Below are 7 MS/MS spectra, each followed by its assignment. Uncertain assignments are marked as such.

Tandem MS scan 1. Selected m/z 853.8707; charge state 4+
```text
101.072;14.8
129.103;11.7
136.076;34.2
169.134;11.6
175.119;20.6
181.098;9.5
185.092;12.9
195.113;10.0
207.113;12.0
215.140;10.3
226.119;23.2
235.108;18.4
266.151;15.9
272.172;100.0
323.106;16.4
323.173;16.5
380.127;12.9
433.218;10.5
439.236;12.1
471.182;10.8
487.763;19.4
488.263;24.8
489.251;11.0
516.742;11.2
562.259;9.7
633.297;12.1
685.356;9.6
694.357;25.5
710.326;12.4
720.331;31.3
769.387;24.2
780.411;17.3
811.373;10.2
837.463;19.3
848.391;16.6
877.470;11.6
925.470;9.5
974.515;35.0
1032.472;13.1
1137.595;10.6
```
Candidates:
1) YAT(ph)PPAPQPSTSRPPS(ph)GLDGQNPSQSAENGSR with an M+1 precursor | 20%
2) YAT(ph)PPAPQPSTS(ph)RPPSGLDGQNPSQSAENGSR with an M+1 precursor | 15%
3) YAT(ph)PPAPQPS(ph)TSRPPSGLDGQNPSQSAENGSR with an M+1 precursor | 15%
4) YAT(ph)PPAPQPST(ph)SRPPSGLDGQNPSQSAENGSR with an M+1 precursor | 10%
5) something unlisted | 40%
The site of the modification is ambiguous.
Fragment assignments (best match):
ion	m/z
immonium Q	101.07
immonium Y	136.08
y1	175.12
a2	207.11
b2	235.11
int(PPA)	266.15
int(PQP)	323.17
y4	433.22
y10++	516.74
y5	562.26
y6	633.30
y7	720.33
y8	848.39
y10	1032.47

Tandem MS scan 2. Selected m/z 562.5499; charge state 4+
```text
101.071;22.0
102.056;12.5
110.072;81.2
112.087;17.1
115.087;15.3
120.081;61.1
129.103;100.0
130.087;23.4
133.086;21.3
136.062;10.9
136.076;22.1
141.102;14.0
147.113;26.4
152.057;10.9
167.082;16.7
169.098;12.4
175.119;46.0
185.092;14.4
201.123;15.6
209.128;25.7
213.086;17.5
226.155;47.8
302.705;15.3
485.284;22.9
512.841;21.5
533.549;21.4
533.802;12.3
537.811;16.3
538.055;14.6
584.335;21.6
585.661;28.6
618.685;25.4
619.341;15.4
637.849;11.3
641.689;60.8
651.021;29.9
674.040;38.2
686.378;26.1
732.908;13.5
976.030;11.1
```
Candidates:
1) KPS(ph)VSSVGTRPSIGATRPVGGR with an M+1 precursor | 30%
2) KPSVSS(ph)VGTRPSIGATRPVGGR with an M+1 precursor | 25%
3) KPSVS(ph)SVGTRPSIGATRPVGGR with an M+1 precursor | 20%
4) KPSVSSVGT(ph)RPSIGATRPVGGR with an M+1 precursor | 5%
5) something unlisted | 20%
The site of the modification is ambiguous.
Fragment assignments (best match):
ion	m/z
immonium R-NH3	112.09
y1	175.12
b2-NH3	209.13
b2	226.16
y5	485.28
p-H3PO4++++	537.81
y12++	584.34
y18+++	585.66
y19+++	618.69
y15-NH3++	732.91

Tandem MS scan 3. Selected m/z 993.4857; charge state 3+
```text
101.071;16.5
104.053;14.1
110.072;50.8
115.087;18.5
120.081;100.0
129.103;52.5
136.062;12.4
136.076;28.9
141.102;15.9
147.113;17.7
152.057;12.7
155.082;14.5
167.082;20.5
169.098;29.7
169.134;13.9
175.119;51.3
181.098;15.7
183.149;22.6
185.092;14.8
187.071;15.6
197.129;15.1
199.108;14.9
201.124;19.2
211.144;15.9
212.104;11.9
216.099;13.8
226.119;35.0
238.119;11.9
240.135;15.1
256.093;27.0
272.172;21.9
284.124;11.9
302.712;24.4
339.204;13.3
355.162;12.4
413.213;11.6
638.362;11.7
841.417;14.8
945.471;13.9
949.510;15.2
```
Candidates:
1) LGHSEFGLPIQSAAPSTPGT(ph)PVDSTFKR with an M+1 precursor | 25%
2) LGHSEFGLPIQSAAPST(ph)PGTPVDSTFKR with an M+1 precursor | 20%
3) LGHSEFGLPIQSAAPS(ph)TPGTPVDSTFKR with an M+1 precursor | 10%
4) something unlisted | 45%
The site of the modification is ambiguous.
Fragment assignments (best match):
ion	m/z
immonium Q	101.07
immonium H	110.07
immonium F	120.08
y1	175.12
int(AAP)	240.14
int(PIQ)	339.20
y5	638.36
b8	841.42
y8	949.51

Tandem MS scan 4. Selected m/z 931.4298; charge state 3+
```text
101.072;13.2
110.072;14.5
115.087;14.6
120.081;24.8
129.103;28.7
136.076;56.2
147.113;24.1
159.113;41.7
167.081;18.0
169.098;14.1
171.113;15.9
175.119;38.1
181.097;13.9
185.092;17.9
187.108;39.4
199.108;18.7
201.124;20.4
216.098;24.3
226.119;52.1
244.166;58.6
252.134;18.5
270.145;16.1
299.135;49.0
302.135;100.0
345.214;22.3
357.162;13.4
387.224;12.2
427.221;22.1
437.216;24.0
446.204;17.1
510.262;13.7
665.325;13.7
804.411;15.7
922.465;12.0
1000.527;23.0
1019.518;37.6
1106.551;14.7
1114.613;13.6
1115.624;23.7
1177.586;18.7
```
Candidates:
1) SQTFPTLDLEY(ph)LNQQESGDSLTPK with an M+1 precursor | 30%
2) SQT(ph)FPTLDLEYLNQQESGDSLTPK with an M+1 precursor | 10%
3) SQTFPTLDLEYLNQQES(ph)GDSLTPK with an M+1 precursor | 10%
4) something unlisted | 50%
The site of the modification is ambiguous.
Fragment assignments (best match):
ion	m/z
immonium Q	101.07
immonium F	120.08
y1-H2O	129.10
immonium Y	136.08
y1	147.11
b2	216.10
y2	244.17
b3-H2O	299.14
y3	345.21
int(PTLD)	427.22
b4-H2O	446.20
y8	804.41

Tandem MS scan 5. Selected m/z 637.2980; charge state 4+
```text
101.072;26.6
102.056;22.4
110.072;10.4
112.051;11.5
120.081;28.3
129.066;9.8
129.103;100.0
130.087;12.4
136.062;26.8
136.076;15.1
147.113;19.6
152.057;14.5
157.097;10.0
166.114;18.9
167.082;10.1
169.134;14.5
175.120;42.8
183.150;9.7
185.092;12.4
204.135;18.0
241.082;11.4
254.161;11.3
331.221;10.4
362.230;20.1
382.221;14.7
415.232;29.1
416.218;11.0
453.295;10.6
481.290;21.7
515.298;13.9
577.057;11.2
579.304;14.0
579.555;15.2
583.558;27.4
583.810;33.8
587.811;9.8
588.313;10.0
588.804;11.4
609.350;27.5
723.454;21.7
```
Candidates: none found

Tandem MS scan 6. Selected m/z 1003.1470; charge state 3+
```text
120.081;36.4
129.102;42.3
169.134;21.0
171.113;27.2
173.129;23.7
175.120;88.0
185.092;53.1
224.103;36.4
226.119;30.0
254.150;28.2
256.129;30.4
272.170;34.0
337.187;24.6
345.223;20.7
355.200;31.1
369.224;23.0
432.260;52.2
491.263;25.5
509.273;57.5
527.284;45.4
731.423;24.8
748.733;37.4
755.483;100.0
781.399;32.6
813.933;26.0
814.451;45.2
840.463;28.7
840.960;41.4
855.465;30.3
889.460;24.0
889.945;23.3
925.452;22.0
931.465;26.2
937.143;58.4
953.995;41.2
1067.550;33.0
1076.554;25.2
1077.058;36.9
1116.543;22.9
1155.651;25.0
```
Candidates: not identified

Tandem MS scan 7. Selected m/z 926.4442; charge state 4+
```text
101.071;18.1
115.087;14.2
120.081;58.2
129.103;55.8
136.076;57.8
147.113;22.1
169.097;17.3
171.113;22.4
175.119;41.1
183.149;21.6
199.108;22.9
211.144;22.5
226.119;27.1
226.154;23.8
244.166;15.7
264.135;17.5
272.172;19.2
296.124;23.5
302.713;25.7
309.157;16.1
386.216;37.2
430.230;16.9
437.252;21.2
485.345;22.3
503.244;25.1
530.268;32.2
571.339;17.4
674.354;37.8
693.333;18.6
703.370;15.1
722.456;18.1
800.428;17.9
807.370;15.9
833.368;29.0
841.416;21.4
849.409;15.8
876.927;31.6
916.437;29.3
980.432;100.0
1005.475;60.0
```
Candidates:
1) KPQT(ph)PQGGAGLPGRPVQQAAGGGYGGGATPTNYGSPGGR with an M+1 precursor | 55%
2) something unlisted | 45%
Fragment assignments:
ion	m/z
immonium Q	101.07
immonium Y	136.08
b3-NH3++	169.10
y1	175.12
b2	226.15
y4	386.22
b4-H3PO4	437.25
y10++	503.24
y6	530.27
y7	693.33
y8	807.37
y19-NH3++	833.37
y10	1005.48

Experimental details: In terms of species, the sample is from Neurospora crassa. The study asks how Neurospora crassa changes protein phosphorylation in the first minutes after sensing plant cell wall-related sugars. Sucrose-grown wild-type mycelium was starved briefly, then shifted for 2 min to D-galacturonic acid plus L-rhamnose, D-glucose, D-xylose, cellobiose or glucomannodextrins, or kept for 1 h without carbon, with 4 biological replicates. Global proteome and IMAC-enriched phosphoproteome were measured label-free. The digesting enzyme was trypsin. Instrument of acquisition: Q Exactive.